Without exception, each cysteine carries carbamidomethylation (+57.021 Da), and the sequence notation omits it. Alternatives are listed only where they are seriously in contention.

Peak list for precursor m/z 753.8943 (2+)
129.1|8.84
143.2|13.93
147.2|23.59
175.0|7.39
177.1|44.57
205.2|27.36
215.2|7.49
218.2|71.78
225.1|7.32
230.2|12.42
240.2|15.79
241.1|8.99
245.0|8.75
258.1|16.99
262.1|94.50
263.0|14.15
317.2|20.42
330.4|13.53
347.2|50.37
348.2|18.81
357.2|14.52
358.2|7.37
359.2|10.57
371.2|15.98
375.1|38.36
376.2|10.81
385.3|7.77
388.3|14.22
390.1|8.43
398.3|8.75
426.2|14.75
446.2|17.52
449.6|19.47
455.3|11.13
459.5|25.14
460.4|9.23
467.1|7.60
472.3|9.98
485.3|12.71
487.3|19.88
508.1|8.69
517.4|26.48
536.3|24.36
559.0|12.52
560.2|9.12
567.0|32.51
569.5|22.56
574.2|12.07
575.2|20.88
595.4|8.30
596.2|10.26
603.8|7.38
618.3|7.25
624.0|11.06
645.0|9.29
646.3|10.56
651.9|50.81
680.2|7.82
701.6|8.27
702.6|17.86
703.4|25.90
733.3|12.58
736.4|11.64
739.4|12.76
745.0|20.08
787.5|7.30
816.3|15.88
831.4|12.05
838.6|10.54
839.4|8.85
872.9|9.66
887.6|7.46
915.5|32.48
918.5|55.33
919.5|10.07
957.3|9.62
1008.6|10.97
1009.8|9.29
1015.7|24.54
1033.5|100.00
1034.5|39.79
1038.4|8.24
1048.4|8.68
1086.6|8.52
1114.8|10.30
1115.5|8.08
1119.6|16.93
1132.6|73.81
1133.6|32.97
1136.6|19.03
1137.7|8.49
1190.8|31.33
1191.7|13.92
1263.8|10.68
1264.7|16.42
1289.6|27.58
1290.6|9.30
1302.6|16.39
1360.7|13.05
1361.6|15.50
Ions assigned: 129.1: y1-H2O | 147.2: y1 | 177.1: a2 | 205.2: b2 | 218.2: y2 | 262.1: b3 | 317.2: y3 | 347.2: a4 | 357.2: b4-H2O | 371.2: y4-NH3 | 375.1: b4 | 376.2: b4 isotope | 388.3: y4 | 446.2: a5 | 467.1: b9 2+ | 517.4: y10 2+ | 567.0: y11 2+ | 574.2: y6 | 651.9: y13 2+ | 702.6: y7 | 745.0: precursor-H2O 2+ | 787.5: b8-H2O | 831.4: y8 | 915.5: b9-H2O | 918.5: y9 | 919.5: y9 isotope | 1033.5: y10 | 1034.5: y10 isotope | 1048.4: b10 | 1119.6: b11 | 1132.6: y11 | 1133.6: y11 isotope | 1190.8: b12 | 1191.7: b12 isotope | 1289.6: b13 | 1290.6: b13 isotope | 1302.6: y13 | 1360.7: b14
Possible identities:
1) GFGLVDSEKDAAVAK: secure
Modified residues: none; Formula: C66H107N17O23; Calculated monoisotopic mass: 1505.7726 Da; Mass error: +1.0 ppm; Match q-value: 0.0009; From protein: Calsequestrin-1 (CASQ1, P31415); Residues: 105-119; Species: Homo sapiens; Observed mass: 1505.774 Da; Peptide ends: one end was not made by the enzyme; Residues the ladder does not order: G1-F2

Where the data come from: The origin of the sample is Homo sapiens. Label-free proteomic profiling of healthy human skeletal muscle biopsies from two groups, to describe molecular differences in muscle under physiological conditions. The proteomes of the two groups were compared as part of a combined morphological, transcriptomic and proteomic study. Conditions of this sample: material: skeletal muscle biopsy; clinical group: healthy (no neuromuscular disorder); extract: whole tissue protein lysate, tryptic digest. Protein cleavage by trypsin. The peptide ions were fragmented by HCD; the mass spectrometer was Orbitrap Fusion Lumos. MS2 resolution: low (0.5 m/z tolerance).